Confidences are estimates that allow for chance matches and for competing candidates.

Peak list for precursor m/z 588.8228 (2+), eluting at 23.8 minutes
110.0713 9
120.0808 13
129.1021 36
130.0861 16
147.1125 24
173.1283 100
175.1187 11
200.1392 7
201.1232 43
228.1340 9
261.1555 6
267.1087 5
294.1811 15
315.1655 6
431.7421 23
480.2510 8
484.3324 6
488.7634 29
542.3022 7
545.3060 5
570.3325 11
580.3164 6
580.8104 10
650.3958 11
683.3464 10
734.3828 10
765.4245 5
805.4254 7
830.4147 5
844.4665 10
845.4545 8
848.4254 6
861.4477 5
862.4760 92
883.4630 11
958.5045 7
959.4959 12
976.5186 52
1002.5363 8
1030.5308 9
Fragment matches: a2 (173.1283), y7 (862.4760), y8 (976.5186), b2 (201.1232), y1-H2O (129.1021), y8++ (488.7634), y1 (147.1125), y7++ (431.7421), y1-NH3 (130.0861), y2 (294.1811), imm(F) (120.0808), y8-NH3 (959.4959), y5 (650.3958), b8 (883.4630), b6 (683.3464), y7-H2O (844.4665), b9 (1030.5308), LN internal (228.1340), a9 (1002.5363), y7-NH3 (845.4545), y8-NH3++ (480.2510), LN-CO internal (200.1392), y8-H2O (958.5045), b3 (315.1655), y9++ (545.3060), y6 (765.4245)
Likeliest peptide: SLNPN(+0.98)RVTFK (0.99)
Modified residues: deamidation on N5 | Formula: C52H85N15O16 | Calculated mass: 1175.6299 Da | Precursor error: +1.0 ppm | Explained intensity: 85% | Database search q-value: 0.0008 | Source protein: Antithrombin-III (SERPINC1, P01008) | Precursor neutral mass: 1175.631 Da

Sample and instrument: The sample analysed here came from Homo sapiens. Recorded for this sample: material: right atrium biopsy; clinical group: mitral valve regurgitation; fraction: 11. Proteolysis was carried out with trypsin. MS/MS on Q Exactive, fragmentation by HCD.